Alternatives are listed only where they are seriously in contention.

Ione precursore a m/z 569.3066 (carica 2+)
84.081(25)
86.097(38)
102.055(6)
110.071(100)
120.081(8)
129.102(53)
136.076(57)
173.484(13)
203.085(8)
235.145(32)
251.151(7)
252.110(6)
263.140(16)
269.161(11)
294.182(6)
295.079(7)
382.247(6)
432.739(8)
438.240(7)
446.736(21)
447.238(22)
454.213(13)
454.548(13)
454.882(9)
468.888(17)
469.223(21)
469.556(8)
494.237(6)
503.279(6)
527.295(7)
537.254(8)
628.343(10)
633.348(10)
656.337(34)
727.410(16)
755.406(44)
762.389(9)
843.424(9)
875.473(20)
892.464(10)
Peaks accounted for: 86.097 is immonium L/I; 102.055 is immonium E; 110.071 is immonium H; 136.076 is immonium Y; 235.145 is a2; 251.151 is y2-H2O; 252.110 is internal HN; 263.140 is b2; 269.161 is y2; 382.247 is y3; 438.240 is y7(2+); 494.237 is internal LEHN; 633.348 is y5; 762.389 is y6; 875.473 is y7
Best match: YVLEHNLHL 0.90
Mods: none
Formula: C53H80N14O14
Monoisotopic mass: 1136.5978 Da
Precursor mass error: +0.7 ppm
Bonds covered: 5 of 8
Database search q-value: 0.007
Measured neutral mass: 1136.599 Da
Stretches of unproven order: Y1-V2, H5-N6, H8-L9
Likely co-fragmented peptide: RLQEEVHLL, 2+, precursor 568.83. Ions: 527.295 is b4; 656.337 is b5; 755.406 is b6; 892.464 is b7

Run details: This one is from Homo sapiens. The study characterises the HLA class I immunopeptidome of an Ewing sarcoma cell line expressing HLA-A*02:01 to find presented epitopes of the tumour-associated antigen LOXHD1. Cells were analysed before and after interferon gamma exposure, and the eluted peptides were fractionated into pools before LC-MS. The sample: run type: fraction series; strain: SK-N-MC expressing HLA-A*02:01; material: cells; health: Ewing sarcoma; treatment: interferon gamma; dose: 100 IU/mL; time: 24 h; extract: HLA class I peptides (bb7.2 immunoprecipitation); fraction: 2. No enzymatic digestion preceded the measurement of these peptides. Recorded with HCD fragmentation (instrument: Orbitrap Fusion).